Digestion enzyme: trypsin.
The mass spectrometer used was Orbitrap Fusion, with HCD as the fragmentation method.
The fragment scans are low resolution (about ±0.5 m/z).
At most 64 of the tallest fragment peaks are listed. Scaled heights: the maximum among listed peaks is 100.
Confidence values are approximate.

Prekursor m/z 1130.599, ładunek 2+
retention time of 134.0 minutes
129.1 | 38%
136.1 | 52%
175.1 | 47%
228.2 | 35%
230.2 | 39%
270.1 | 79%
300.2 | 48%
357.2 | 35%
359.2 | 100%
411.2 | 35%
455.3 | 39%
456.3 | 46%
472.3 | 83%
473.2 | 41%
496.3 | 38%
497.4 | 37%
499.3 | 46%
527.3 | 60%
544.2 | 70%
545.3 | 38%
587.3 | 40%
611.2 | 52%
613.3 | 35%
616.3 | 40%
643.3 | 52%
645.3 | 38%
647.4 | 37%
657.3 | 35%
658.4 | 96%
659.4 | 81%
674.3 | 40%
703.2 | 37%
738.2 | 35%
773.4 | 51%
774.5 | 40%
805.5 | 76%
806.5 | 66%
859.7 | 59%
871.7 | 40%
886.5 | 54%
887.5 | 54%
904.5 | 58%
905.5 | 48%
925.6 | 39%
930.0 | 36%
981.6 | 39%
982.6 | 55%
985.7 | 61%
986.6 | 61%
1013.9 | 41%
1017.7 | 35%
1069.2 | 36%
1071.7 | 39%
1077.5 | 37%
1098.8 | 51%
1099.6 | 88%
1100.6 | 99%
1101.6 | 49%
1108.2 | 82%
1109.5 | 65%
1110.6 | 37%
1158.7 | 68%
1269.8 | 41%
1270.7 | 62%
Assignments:
ion	m/z
y1	175.1
b3-H2O	270.1
b4 or y3	359.2
y4	472.3
b6	544.2
y5	587.3
y6	658.4
b7-NH3	674.3
y7	773.4
y8	886.5
y10	1100.6
y10+i	1101.6
y12	1270.7
Likeliest peptide: STVANAFADLGIN[+0.9840]VIDADIIAR - 60% or STVANAFADLGINVIDADIIAR as its M+1 isotope - 25%
Measured neutral mass: 2259.183 Da